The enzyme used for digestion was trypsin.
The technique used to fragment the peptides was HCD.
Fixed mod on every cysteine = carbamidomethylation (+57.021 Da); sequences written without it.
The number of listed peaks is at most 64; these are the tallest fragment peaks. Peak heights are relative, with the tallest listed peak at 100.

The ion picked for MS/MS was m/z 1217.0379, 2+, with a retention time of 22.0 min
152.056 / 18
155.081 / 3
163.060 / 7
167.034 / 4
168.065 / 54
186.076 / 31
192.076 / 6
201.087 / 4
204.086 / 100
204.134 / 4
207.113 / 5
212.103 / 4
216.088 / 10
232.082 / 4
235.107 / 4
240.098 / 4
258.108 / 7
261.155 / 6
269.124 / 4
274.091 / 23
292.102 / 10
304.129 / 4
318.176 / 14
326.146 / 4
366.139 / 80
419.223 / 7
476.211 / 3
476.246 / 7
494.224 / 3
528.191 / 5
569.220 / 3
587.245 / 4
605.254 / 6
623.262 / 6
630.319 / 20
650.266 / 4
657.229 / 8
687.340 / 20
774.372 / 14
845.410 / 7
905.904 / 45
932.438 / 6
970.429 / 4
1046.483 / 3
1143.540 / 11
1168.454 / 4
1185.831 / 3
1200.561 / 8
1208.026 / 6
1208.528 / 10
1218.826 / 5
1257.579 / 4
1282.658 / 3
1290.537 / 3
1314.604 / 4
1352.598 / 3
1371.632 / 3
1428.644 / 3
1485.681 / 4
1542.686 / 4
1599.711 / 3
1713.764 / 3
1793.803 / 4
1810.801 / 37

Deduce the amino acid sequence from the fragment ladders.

Precursor record: m/z 1217.0379 | charge 2+ | neutral mass 2432.061 Da.

y series | from C-terminus | start H2O + H+ (19.018):
y2 204.134: +185.116 = a gap consistent with G + K
y3 261.155: +57.021 = G
y4 318.176: +57.021 = G
y5 419.223: +101.047 = T
y6 476.246: +57.023 = G
y8 630.319: +154.073 = a gap consistent with G + P
y9 687.340: +57.021 = G
y10 774.372: +87.032 = S
y11 845.410: +71.038 = A
y12 932.438: +87.028 = S
y? 1046.483: +114.045 = maybe N, or G + G
y? 1143.540: +97.057 = P
y? 1200.561: +57.021 = G
y? 1257.579: +57.018 = G
y? 1314.604: +57.025 = G
y? 1371.632: +57.028 = G
y? 1428.644: +57.012 = G
y? 1542.686: +114.042 = maybe N, or G + G
y? 1599.711: +57.025 = G
y? 1713.764: +114.053 = maybe N, or G + G
y? 1810.801: +97.037 = P
Delta mass, final y ion to intact peptide (MH+): 622.27 = a gap of unknown composition

b series, reading in from the N-terminus, initial value a proton (1.007):
b? 494.224: +493.217 = a gap of unknown composition
b? 623.262: +129.038 = E
b? 1290.537: +667.275 = a gap of unknown composition

From these steps alone: <gap 493.217>EP<gap 114.053>G<gap 114.042>GGGGGP<gap 114.045>SASG<gap 154.073>GTGG<gap 185.116>.

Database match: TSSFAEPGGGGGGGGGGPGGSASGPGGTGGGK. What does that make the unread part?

493.217 Da is TSSFA, whose residues add up to 493.217.
114.053 Da is GG, whose residues add up to 114.043.
114.042 Da is GG, whose residues add up to 114.043.
114.045 Da is GG, whose residues add up to 114.043.
154.073 Da is PG, whose residues add up to 154.074.
185.116 Da is GK, whose residues add up to 185.116.
The whole peptide comes to 2432.059 Da, against 2432.061 measured.

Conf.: 99%
Peak labels:
- y2 +GK, 204.134
- y3 +G, 261.155
- y4 +G, 318.176
- y5 +T, 419.223
- y6 +G, 476.246
- y8 +PG, 630.319
- y9 +G, 687.340
- y10 +S, 774.372
- y11 +A, 845.410
- y12 +S, 932.438
- y14 +GG, 1046.483
- y15 +P, 1143.540
- y16 +G, 1200.561
- y17 +G, 1257.579
- y18 +G, 1314.604
- y19 +G, 1371.632
- y20 +G, 1428.644
- y22 +GG, 1542.686
- y23 +G, 1599.711
- y25 +GG, 1713.764
- y26 +P, 1810.801
- y26^2+, 905.904
- y27^2+ +E, 970.429
- b5, 494.224
- b6 +E, 623.262
- b17, 1290.537
- b3-H2O, 258.108
- b5-H2O, 476.211
- b6-H2O, 605.254
- p-H2O^2+, 1208.026
- p-NH3^2+, 1208.528
- int. PG, 155.081
- int. AE, 201.087
- int. SF-CO, 207.113
- int. PGG, 212.103
- int. SF, 235.107
- int. PGGG, 269.124
- int. PGGGG, 326.146